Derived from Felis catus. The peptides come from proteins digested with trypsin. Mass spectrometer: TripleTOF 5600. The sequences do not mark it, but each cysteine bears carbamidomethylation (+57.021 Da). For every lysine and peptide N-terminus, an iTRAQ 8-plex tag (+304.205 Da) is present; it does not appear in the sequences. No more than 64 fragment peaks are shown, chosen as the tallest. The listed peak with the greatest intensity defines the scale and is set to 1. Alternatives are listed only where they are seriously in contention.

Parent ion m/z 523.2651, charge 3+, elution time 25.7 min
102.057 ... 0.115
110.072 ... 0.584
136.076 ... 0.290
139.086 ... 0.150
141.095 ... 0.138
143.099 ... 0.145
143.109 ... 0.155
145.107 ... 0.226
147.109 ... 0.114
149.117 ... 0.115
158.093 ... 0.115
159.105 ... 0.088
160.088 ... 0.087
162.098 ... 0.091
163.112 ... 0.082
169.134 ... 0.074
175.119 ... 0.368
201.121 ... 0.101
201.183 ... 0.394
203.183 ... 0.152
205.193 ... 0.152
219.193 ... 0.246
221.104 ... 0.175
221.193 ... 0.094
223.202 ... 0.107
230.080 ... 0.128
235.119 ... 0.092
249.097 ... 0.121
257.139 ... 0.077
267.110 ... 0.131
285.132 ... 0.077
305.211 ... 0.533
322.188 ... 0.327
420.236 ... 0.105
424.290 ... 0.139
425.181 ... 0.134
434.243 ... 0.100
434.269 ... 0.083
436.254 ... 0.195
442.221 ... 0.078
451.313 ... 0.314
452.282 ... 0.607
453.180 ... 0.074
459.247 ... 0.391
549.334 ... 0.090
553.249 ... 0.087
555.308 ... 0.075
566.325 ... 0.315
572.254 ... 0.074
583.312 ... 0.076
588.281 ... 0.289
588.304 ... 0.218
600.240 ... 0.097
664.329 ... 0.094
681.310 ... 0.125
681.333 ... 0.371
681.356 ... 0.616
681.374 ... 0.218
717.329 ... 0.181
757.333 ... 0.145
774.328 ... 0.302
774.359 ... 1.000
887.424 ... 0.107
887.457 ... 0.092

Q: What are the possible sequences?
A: FNDLGEEHFR
Chance of being right: 99%

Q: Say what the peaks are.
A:
- 110.072: imm(H)
- 158.093: y1-NH3+
- 175.119: y1+
- 230.080: int. ND
- 249.097: int. EH-H2O
- 267.110: int. EH
- 305.211: intact tag
- 322.188: y2+
- 424.290: a1+
- 442.221: y3-NH3+
- 452.282: b1+
- 459.247: y3+
- 566.325: b2+
- 588.281: y4+
- 664.329: b3-NH3+
- 681.356: b3+
- 717.329: y5+
- 757.333: y6-NH3+
- 774.359: y6+
- 887.424: y7+

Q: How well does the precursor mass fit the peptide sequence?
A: Against the calculated m/z of 523.2651, the error is +0.1 ppm.